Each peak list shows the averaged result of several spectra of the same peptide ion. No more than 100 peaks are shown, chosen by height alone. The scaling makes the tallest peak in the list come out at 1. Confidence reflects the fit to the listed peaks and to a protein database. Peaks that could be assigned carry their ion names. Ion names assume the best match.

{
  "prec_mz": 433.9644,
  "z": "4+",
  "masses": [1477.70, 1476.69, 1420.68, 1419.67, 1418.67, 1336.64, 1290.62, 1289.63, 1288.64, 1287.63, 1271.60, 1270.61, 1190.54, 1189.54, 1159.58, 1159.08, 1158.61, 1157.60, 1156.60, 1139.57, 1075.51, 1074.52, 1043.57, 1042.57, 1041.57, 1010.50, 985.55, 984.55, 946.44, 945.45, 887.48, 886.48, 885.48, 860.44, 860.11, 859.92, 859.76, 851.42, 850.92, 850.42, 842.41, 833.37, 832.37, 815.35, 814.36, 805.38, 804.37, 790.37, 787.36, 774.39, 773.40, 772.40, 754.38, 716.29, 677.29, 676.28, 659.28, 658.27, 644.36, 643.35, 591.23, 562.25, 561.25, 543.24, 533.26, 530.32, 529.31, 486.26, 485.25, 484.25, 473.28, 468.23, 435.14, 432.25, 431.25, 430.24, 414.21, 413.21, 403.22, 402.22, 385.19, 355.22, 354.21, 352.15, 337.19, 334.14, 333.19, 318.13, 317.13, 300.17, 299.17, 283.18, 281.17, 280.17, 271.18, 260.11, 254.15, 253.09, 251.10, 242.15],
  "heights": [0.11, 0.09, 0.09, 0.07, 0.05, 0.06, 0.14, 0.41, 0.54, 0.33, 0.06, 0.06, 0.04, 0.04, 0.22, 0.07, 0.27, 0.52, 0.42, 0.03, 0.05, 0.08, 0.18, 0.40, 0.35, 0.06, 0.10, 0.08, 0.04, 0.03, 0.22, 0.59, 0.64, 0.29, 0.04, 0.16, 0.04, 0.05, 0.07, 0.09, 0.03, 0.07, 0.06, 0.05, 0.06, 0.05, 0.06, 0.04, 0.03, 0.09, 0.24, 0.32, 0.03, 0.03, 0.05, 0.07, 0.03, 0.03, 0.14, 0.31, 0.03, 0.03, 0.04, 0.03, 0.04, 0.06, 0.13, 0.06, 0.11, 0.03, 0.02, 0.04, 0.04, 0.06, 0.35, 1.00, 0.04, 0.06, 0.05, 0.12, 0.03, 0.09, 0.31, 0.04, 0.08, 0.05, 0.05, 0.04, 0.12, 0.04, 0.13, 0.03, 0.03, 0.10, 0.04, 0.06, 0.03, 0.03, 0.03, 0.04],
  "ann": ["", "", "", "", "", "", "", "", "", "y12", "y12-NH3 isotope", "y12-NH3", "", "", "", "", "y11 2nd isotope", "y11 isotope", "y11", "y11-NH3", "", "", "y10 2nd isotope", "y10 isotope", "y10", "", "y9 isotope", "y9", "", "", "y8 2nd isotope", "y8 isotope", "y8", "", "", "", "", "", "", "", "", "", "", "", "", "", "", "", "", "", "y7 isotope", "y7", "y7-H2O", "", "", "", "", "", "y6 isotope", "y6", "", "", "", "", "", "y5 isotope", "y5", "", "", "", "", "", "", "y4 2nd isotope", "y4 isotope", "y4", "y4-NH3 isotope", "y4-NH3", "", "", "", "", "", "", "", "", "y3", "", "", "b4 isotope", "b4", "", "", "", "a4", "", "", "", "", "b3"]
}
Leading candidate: AGLGM(ox)MDGVLENVPSAR - uncertain; else AGLGMM(ox)DGVLENVPSAR - uncertain
The doubt is over which residue is modified.
Species: Escherichia coli

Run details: Sample origin: Escherichia coli. The fragments were produced by HCD.